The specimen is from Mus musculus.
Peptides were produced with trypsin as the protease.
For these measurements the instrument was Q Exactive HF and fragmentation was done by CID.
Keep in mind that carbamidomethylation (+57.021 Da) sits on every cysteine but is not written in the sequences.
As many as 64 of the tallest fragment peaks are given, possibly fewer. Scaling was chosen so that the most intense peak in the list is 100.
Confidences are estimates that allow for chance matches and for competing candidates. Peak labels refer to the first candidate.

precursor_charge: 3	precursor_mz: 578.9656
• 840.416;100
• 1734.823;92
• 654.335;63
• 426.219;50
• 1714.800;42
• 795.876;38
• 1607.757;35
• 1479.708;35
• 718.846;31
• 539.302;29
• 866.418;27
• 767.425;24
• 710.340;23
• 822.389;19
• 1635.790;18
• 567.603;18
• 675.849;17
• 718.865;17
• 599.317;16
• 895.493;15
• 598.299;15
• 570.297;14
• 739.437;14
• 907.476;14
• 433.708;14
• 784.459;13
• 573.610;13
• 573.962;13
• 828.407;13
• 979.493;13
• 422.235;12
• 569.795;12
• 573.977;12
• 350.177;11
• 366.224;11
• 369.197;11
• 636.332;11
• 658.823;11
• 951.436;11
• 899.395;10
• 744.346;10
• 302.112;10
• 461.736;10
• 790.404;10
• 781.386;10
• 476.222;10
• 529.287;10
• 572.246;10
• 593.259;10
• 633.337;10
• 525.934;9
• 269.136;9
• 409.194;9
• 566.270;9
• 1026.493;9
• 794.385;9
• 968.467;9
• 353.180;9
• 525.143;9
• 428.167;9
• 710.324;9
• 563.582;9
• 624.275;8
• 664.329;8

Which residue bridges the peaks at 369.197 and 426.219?
A gap of 57.022 fits glycine (G), residue mass 57.021.

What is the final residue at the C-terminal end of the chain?
Arginine [R].

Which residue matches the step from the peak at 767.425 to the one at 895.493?
Gap 128.068: glutamine (Q), residue mass 128.059.

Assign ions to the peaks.
369.197: y3
409.194: y4-17
426.219: y4
476.222: y8-17^2
539.302: y5
636.332: b6-18
710.340: y12-17^2
718.846: y12^2
739.437: a7
767.425: b7
822.389: y7-18
895.493: b8
951.436: y8-17
968.467: y8

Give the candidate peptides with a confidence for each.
{"VAKPEELQWDLGGHR": 0.99}

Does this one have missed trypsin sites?
Count: 0.